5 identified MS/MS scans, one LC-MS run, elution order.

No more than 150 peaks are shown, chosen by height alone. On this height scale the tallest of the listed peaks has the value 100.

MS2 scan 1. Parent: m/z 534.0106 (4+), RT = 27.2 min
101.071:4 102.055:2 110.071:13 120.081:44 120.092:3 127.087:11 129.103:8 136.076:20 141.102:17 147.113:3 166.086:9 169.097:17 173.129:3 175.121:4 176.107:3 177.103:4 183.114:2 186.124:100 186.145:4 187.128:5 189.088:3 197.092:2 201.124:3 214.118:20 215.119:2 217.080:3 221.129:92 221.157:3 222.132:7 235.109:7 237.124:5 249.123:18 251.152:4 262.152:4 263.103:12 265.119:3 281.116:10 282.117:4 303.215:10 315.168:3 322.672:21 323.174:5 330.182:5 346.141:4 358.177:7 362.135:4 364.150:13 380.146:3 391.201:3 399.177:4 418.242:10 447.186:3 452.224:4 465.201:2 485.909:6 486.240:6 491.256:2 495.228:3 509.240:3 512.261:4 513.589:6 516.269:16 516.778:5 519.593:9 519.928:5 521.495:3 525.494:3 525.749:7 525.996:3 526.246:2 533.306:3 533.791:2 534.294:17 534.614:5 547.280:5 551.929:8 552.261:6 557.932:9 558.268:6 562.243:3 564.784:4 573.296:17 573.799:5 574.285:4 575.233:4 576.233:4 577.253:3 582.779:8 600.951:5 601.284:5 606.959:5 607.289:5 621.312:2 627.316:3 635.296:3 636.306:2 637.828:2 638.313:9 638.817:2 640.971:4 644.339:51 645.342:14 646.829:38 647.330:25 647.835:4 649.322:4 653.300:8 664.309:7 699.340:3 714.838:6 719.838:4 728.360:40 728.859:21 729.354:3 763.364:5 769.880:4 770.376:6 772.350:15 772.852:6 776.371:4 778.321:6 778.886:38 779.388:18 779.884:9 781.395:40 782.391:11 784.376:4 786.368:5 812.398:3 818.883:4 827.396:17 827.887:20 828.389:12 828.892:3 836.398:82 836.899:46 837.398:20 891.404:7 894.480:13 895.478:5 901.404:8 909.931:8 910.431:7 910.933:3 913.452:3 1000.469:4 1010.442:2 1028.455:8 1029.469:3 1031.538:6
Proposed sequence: NVTFDTYFNHIHPEDRK (prob. 99%)
Mods: none | Chemical formula: C96H137N27O29 | Mass error: +2.7 ppm | Intensity explained: 76% | Precursor neutral mass: 2132.013 Da
Assigned peaks:
ion	m/z
y1	147.113
y2	303.215
y3	418.242
y4	547.280
y5	644.339
y5^2	322.672
y6	781.395
y6^2	391.201
y7	894.480
y8	1031.538
y8^2	516.269
y9^2	573.296
y10^2	646.829
y11^2	728.360
y11^3	485.909
y12^2	778.886
y12^3	519.593
y13^2	836.398
y13^3	557.932
y14^2	909.931
y14^3	606.959
b2	214.118
b3	315.168
y1-H2O	129.103
y5-NH3	627.316
y9-NH3^2	564.784
y10-H2O^2	637.828
y10-NH3^2	638.313
y12-H2O^2	769.880
y12-NH3^2	770.376
y13-H2O^2	827.396
y13-NH3^2	827.887
b2-NH3	197.092
a2	186.124
internal VT-CO	173.129
internal VT-H2O	183.114
internal DT-CO	189.088
internal VT	201.124
internal DT	217.080
internal TF-CO	221.129
internal FD-CO	235.109
internal TY-CO	237.124
internal TF	249.123
internal HI	251.152
internal FD	263.103
internal TY	265.119
internal TFD-H2O	346.141
internal DTY-H2O	362.135
internal TFD	364.150
internal DTY	380.146
internal FNH	399.177
internal TFDT	465.201
internal FNHI	512.261
internal YFNH	562.243
imm. E	102.055
imm. H	110.071
imm. F	120.081
imm. Y	136.076
a2 13C	187.128
b2 13C	215.119
internal TF-CO 13C	222.132
y5^2 13C	323.174
y11^3 13C	486.240
y12^3 13C	519.928
y13^3 13C	558.268
y9^2 13C	573.799
y14^3 13C	607.289
y10-NH3^2 13C	638.817
y5 13C	645.342
y10^2 13C	647.330
y10^2 13C2	647.835
y11^2 13C	728.859
y11^2 13C2	729.354
y12^2 13C	779.388
y12^2 13C2	779.884
y13-NH3^2 13C	828.389
y13-NH3^2 13C2	828.892
y13^2 13C	836.899
y13^2 13C2	837.398
y7 13C	895.478
y14^2 13C	910.431
y14^2 13C2	910.933

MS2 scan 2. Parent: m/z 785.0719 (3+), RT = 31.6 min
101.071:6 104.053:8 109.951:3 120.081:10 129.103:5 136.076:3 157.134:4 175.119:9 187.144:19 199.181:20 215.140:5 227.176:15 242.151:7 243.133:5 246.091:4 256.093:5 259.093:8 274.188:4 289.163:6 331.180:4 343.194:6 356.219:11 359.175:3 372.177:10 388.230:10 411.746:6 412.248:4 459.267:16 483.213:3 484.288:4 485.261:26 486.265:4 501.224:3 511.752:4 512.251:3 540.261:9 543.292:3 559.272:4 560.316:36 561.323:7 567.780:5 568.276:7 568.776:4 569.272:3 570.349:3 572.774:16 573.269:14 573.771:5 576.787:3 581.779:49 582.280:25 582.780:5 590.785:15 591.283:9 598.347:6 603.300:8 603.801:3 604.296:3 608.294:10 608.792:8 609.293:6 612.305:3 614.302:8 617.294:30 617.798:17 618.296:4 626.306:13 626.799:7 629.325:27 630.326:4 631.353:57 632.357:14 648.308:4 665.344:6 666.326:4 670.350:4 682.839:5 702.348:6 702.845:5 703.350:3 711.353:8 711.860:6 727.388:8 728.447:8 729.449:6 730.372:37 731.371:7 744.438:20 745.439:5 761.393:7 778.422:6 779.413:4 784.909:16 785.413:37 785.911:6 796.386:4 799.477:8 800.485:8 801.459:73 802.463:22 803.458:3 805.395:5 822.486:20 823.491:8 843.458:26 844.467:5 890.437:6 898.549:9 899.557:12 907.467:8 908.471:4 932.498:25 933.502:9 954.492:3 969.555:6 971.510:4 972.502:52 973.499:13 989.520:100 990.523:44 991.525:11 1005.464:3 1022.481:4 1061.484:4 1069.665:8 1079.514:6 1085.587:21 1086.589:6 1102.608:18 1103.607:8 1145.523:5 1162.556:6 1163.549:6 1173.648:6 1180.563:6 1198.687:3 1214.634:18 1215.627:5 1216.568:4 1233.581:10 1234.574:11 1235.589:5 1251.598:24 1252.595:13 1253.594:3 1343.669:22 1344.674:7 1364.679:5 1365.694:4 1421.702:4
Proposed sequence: QITHGQLEDGTAIGMGLATAVNR (prob. 99%)
Mods: none | Chemical formula: C98H165N31O34S | Mass error: +3.5 ppm | Intensity explained: 61% | Precursor neutral mass: 2352.194 Da
Assigned peaks:
ion	m/z
y1	175.119
y2	289.163
y3	388.230
y4	459.267
y5	560.316
y6	631.353
y7	744.438
y8	801.459
y9	932.498
y10	989.520
y11	1102.608
y12	1173.648
b2	242.151
b3	343.194
b6	665.344
b7	778.422
b8	907.467
b9	1022.481
b9^2	511.752
b10	1079.514
b10^2	540.261
b11	1180.563
b11^2	590.785
b12	1251.598
b12^2	626.306
b13	1364.679
b13^2	682.839
b14	1421.702
b14^2	711.353
b16^2	805.395
y5-NH3	543.292
y10-H2O	971.510
y10-NH3	972.502
y11-NH3	1085.587
b6-NH3	648.308
b7-NH3	761.393
b8-NH3	890.437
b9-NH3	1005.464
b11-H2O	1162.556
b11-H2O^2	581.779
b12-H2O	1233.581
b12-NH3	1234.574
b12-H2O^2	617.294
b14-H2O^2	702.348
b16-H2O^2	796.386
a1	101.071
internal IT-CO	187.144
internal IT	215.140
internal LE	243.133
internal GMG	246.091
internal IGMG	359.175
imm. M	104.053
b9^2 13C	512.251
y5 13C	561.323
b11-H2O^2 13C	582.280
b11-H2O^2 13C2	582.780
b11^2 13C	591.283
b12-H2O^2 13C	617.798
b12-H2O^2 13C2	618.296
y6 13C	632.357
b14-H2O^2 13C	702.845
b14-H2O^2 13C2	703.350
b14^2 13C	711.860
y7 13C	745.439
y8 13C	802.463
b8 13C	908.471
y9 13C	933.502
y10-NH3 13C	973.499
y10 13C	990.523
y10 13C2	991.525
y11-NH3 13C	1086.589
y11 13C	1103.607
b12 13C	1252.595
b12 13C2	1253.594
b13 13C	1365.694
Further peaks fit a co-eluting peptide: IIEEIEITPEEVR [z=2] - b2 227.176, y2 274.188, b3 356.219, b4 485.261, b5 598.347, y5 629.325, b6 727.388, y6 730.372, y7 843.458, y10 1214.634, y11 1343.669

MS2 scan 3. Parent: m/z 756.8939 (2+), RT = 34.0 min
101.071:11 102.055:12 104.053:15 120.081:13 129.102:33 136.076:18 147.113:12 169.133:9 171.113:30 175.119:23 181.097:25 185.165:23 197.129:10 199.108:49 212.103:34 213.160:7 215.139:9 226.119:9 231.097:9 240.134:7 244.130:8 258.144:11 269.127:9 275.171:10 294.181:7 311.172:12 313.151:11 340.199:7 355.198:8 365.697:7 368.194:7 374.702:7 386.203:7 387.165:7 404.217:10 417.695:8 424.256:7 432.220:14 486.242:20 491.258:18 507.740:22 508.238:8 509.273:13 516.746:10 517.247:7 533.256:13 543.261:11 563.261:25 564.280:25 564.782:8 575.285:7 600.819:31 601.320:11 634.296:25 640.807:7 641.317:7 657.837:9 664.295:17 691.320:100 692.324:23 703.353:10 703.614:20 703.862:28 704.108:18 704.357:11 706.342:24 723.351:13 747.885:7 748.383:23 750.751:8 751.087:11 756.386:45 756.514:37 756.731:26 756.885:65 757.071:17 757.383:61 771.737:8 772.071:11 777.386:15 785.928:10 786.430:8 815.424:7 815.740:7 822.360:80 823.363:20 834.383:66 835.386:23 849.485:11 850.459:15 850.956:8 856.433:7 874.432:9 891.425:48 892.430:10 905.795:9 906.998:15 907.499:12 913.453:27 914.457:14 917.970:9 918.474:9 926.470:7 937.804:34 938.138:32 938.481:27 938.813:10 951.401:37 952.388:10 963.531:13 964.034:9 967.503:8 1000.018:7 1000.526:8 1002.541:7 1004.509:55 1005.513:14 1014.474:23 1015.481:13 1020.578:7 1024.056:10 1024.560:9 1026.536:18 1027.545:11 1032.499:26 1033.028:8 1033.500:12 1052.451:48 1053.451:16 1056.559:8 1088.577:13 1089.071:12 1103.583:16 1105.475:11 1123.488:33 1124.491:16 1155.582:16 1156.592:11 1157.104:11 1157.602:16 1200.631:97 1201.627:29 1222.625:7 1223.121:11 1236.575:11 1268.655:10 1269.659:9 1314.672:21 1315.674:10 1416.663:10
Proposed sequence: TPNPVINLMEEQK (prob. 99%)
Mods: none | Chemical formula: C65H109N17O22S | Mass error: +5.2 ppm | Intensity explained: 27% | Precursor neutral mass: 1511.773 Da
Assigned peaks:
ion	m/z
y1	147.113
y2	275.171
y3	404.217
y4	533.256
y5	664.295
y6	777.386
y7	891.425
y8	1004.509
y9	1103.583
y10	1200.631
y10^2	600.819
y11	1314.672
y11^2	657.837
b2	199.108
b3	313.151
b5	509.273
b8	849.485
y1-H2O	129.102
y2-NH3	258.144
y3-H2O	386.203
b2-H2O	181.097
b5-H2O	491.258
a2	171.113
precursor-H2O^2	747.885
precursor-NH3^2	748.383
internal NPV	311.172
internal NPVI	424.256
imm. Q	101.071
imm. E	102.055
imm. M	104.053
y10^2 13C	601.320
y7 13C	892.430
y8 13C	1005.513
y10 13C	1201.627
y11 13C	1315.674
Further peaks fit a co-eluting peptide: MPSAVGYQPTLATEMGAMQER [z=3] - y1 175.119, y3 432.220, b5 486.242, b6 543.261, y4 563.261, y5 634.296, y6 691.320, y7 822.360, b8 834.383, y8 951.401, y9 1052.451, y10 1123.488, y11 1236.575

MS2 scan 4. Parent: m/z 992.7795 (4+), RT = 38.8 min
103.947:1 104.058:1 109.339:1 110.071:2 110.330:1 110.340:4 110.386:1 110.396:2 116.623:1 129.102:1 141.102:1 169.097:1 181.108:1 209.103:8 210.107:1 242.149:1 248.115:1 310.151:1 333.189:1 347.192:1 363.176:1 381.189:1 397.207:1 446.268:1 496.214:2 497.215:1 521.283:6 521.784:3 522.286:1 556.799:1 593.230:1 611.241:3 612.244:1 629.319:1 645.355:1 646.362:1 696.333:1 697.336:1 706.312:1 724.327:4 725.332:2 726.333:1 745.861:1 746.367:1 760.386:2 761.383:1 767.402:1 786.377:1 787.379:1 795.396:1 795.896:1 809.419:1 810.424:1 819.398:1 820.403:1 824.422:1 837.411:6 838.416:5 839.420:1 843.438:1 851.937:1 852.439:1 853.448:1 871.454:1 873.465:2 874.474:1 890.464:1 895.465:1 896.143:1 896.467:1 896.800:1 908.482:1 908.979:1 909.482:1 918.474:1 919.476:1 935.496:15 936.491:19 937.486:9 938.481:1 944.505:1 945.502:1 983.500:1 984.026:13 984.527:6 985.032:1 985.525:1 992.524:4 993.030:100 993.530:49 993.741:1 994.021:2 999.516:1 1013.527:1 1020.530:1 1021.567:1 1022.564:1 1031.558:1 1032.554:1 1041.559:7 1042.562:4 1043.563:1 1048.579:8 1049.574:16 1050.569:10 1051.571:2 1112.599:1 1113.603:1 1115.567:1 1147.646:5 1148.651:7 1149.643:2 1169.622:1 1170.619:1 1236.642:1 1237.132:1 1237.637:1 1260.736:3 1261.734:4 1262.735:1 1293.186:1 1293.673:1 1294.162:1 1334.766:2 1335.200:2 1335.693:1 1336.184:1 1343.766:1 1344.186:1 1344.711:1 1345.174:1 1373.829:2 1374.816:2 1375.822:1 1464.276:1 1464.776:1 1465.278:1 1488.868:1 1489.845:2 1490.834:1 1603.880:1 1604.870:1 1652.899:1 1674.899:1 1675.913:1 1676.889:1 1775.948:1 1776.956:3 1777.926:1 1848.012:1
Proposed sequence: LQTEEGQKVTFDNVLLLENGKDITIGAPAIDGAAVEAK (prob. 99%)
Mods: none | Chemical formula: C174H287N45O60 | Mass error: +2.5 ppm | Intensity explained: 14% | Precursor neutral mass: 3967.089 Da
Assigned peaks:
ion	m/z
y3	347.192
y4	446.268
y7	645.355
y8	760.386
y9	873.465
y10	944.505
y11	1041.559
y11^2	521.283
y12	1112.599
y12^2	556.799
y13	1169.622
y21^2	1020.530
b2	242.149
b7	786.377
b9	1013.527
b13^2	745.861
b14^2	795.396
b15^2	851.937
b16^2	908.482
b22^2	1236.642
b23^2	1293.186
b24^3	896.143
b27^2	1464.276
b29^3	1032.554
b30^2	1604.870
y1-H2O	129.102
y19-NH3^2	890.464
y33-NH3^2	1675.913
b8-H2O	896.467
b15-NH3^2	843.438
b24-NH3^2	1335.200
y11^2 13C	521.784
y11^2 13C2	522.286
y7 13C	646.362
b13^2 13C	746.367
y8 13C	761.383
b7 13C	787.379
b14^2 13C	795.896
b15^2 13C	852.439
y9 13C	874.474
b16^2 13C	908.979
b16^2 13C2	909.482
y10 13C	945.502
y11 13C	1042.562
y11 13C2	1043.563
y12 13C	1113.603
y13 13C	1170.619
b24-NH3^2 13C	1335.693
b24-NH3^2 13C2	1336.184
b27^2 13C	1464.776
b27^2 13C2	1465.278
Further peaks fit a co-eluting peptide: HATADDLLVLPASSFIGTR [z=2] - b2 209.103, b3 310.151, y3 333.189, b4 381.189, b5 496.214, b6 611.241, b7 724.327, y7 767.402, b8 837.411, y9 935.496, y10 1048.579, y11 1147.646, y12 1260.736, y15 1603.880, y17 1775.948

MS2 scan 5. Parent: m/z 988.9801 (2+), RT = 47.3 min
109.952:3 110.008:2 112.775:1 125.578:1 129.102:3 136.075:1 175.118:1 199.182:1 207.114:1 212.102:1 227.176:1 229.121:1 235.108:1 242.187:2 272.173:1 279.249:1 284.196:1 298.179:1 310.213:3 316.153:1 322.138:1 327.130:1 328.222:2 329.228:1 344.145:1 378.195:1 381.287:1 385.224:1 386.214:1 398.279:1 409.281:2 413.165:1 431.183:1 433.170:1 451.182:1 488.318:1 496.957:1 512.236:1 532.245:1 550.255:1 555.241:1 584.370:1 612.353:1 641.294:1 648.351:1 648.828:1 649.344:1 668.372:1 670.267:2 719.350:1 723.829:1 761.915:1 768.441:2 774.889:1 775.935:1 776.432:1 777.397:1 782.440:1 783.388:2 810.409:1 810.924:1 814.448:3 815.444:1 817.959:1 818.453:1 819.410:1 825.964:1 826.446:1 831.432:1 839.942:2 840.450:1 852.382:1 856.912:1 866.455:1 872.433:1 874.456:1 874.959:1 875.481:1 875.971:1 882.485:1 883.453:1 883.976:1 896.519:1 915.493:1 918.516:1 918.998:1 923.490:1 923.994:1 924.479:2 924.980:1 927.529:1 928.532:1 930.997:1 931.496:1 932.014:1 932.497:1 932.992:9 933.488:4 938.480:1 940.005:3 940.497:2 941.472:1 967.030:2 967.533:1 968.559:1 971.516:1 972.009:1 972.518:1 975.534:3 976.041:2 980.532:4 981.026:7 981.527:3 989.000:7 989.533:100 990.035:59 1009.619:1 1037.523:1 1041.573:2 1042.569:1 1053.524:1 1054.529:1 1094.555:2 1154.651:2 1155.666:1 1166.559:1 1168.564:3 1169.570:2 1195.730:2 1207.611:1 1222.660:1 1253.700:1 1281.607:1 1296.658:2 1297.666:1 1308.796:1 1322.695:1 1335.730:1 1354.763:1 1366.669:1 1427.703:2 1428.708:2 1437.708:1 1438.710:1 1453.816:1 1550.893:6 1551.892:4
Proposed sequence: SFSEVMKDLYEYVNPR (prob. 90%)
Mods: none | Chemical formula: C89H133N21O28S | Mass error: +5.4 ppm | Intensity explained: 7% | Precursor neutral mass: 1975.946 Da
Assigned peaks:
ion	m/z
y1	175.118
y2	272.173
y3	386.214
y5	648.351
y6	777.397
y8	1053.524
y9	1168.564
y10	1296.658
y10^2	648.828
y11	1427.703
b2	235.108
b3	322.138
b4	451.182
b5	550.255
y13-H2O^2	819.410
b4-H2O	433.170
b5-H2O	532.245
a2	207.114
imm. Y	136.075
y8 13C	1054.529
y9 13C	1169.570
y10 13C	1297.666
y11 13C	1428.708

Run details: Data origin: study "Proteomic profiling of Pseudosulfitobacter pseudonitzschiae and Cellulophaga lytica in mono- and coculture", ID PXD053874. The study's record names Cellulophaga lytica and Pseudosulfitobacter pseudonitzschiae. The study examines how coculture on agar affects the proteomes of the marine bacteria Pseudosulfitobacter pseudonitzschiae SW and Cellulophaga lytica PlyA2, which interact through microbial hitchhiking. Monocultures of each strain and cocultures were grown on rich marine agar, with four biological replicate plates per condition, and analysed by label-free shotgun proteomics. The sample: material: cells from agar colonies; medium: RMAR agar (1.2% agar). Digestion: trypsin. Instrument: Orbitrap Exploris 480 (fragmentation by HCD).